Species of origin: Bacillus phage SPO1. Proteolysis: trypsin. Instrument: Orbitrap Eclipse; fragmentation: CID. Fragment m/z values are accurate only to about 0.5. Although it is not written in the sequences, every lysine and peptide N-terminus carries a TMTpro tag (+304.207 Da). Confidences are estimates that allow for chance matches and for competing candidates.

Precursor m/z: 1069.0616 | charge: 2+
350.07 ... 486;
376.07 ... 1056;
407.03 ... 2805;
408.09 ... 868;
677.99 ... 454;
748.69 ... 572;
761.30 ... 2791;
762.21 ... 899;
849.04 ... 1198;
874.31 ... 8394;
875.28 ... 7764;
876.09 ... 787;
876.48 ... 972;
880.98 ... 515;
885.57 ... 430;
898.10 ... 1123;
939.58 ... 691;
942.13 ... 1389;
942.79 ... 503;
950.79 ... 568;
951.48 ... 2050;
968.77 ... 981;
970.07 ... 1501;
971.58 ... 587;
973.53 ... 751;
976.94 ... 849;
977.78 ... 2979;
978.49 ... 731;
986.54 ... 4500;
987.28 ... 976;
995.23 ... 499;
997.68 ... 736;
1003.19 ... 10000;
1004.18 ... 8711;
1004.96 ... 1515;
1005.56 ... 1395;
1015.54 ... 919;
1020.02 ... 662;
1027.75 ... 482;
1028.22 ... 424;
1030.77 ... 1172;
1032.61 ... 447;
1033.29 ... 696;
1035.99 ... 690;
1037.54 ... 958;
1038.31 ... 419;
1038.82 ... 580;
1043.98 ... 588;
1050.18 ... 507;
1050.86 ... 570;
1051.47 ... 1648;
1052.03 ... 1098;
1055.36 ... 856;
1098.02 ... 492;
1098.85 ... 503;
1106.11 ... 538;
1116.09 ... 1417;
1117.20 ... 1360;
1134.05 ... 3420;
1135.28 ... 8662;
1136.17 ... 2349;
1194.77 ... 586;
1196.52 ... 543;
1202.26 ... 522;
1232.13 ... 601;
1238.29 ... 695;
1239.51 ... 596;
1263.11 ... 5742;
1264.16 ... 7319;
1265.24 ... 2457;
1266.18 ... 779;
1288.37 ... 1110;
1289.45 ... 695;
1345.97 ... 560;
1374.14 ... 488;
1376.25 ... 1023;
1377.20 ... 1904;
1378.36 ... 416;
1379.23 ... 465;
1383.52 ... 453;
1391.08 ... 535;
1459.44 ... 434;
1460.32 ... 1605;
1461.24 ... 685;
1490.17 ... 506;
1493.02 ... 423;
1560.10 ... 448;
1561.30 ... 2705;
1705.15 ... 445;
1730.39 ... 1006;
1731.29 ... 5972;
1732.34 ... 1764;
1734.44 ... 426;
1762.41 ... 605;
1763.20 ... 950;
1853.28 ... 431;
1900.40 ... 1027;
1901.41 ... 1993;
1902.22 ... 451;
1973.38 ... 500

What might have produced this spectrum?
AGNTIIEPTSGNTGIGLAM[Oxidation], firm

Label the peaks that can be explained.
{"350.07": "y3", "376.07": "b1", "407.03": "y4", "408.09": "y4 isotope", "761.30": "b5", "762.21": "b5 isotope", "849.04": "y9", "874.31": "b6", "986.54": "b7-17", "1003.19": "b7", "1037.54": "y11", "1134.05": "y12", "1263.11": "y13", "1288.37": "b10", "1289.45": "b10 isotope", "1459.44": "b12"}

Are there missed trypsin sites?
No site was missed.

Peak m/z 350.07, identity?
The ion at m/z 350.07 is y3, corresponding to the last 3 residues (LAM), charge 1+.

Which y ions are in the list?
y3, y4, y9, y11, y12 and y13.